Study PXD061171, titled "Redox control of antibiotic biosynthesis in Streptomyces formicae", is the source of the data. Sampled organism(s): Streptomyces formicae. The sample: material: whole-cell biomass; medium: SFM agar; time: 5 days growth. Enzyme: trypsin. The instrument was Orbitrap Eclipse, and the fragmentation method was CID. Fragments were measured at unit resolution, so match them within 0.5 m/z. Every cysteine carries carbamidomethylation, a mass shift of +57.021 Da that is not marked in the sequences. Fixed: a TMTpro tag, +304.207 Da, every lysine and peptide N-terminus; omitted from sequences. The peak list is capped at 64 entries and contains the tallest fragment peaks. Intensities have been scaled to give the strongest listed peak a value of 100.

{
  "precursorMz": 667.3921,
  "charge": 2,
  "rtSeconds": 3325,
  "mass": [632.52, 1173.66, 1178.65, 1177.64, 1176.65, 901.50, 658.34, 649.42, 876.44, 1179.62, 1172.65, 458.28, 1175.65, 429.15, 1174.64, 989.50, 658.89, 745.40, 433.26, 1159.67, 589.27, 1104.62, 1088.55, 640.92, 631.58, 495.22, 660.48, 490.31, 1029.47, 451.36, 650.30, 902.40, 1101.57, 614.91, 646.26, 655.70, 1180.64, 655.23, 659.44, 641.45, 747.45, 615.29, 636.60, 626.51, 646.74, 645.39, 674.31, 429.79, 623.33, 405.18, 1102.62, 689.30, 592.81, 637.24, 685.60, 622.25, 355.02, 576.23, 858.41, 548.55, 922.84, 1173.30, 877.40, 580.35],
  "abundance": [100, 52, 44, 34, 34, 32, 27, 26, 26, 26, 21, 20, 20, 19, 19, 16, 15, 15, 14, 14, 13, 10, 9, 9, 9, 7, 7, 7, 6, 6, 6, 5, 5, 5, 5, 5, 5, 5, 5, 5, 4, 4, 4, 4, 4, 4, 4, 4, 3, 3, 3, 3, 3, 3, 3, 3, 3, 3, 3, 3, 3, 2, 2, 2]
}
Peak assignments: 901.50 = y9; 658.34 = precursor-H2O 2+; 876.44 = b6; 458.28 = y4; 989.50 = b7; 745.40 = y7; 433.26 = b1; 1159.67 = b9; 589.27 = b3; 1088.55 = b8; 660.48 = b4; 490.31 = b2; 451.36 = y9 2+; 902.40 = y9 iso1; 747.45 = b5; 674.31 = y6; 405.18 = a1; 858.41 = b6-H2O; 877.40 = b6 iso1
Candidate: QGVASEIVAR [99%]
Modified residues: only the fixed ones
Precursor mass error: +0.8 ppm
Matched intensity: 29%
Cleavages seen: 9 of 9
Protein: Phenazine biosynthesis protein PhzF like (KY5_0212, A0A291Q0I2)
Residues: 194-203
Protein's organism: Streptomyces formicae
Precursor neutral mass: 1332.770 Da
Order taken from the database: none